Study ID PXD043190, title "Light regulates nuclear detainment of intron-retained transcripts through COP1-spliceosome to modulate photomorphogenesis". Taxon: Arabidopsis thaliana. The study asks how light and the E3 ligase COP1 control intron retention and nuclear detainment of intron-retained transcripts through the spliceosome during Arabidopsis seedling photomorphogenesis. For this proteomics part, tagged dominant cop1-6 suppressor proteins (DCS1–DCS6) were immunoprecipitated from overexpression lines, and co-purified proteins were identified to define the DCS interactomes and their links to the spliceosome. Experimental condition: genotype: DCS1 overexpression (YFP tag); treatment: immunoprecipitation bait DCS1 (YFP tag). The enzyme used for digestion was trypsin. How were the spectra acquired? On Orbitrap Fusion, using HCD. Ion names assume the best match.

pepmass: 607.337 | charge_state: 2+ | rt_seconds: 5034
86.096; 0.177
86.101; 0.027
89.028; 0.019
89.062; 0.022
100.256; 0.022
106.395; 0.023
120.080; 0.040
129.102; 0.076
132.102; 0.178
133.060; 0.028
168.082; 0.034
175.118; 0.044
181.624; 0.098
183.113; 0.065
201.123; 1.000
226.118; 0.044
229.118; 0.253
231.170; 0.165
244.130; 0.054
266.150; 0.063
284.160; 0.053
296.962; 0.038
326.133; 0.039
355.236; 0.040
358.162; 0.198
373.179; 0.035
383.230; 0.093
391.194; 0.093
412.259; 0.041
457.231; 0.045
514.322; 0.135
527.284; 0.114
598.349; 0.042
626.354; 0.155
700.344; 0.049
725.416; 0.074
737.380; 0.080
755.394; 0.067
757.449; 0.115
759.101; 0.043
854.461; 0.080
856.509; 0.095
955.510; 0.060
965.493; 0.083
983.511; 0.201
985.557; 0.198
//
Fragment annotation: 132.102 = y1; 231.170 = y2; 514.322 = y5; 757.449 = y7; 856.509 = y8; 985.557 = y9; 229.118 = b2; 358.162 = b3; 457.231 = b4; 700.344 = b6; 983.511 = b9; 965.493 = b9-H2O; 201.123 = a2; 955.510 = a9; 244.130 = int DK; 266.150 = int PSV-H2O; 284.160 = int PSV; 383.230 = int PSVV; 86.096 = imm. L/I
First choice: DIEVDKPSVVL
Confidence: 0.99
Also possible: none
Modified residues: none
Calculated mass: 1212.6602 Da
Share of listed intensity explained: 68%
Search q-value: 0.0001
Precursor neutral mass: 1212.659 Da
Termini: one end was not made by the enzyme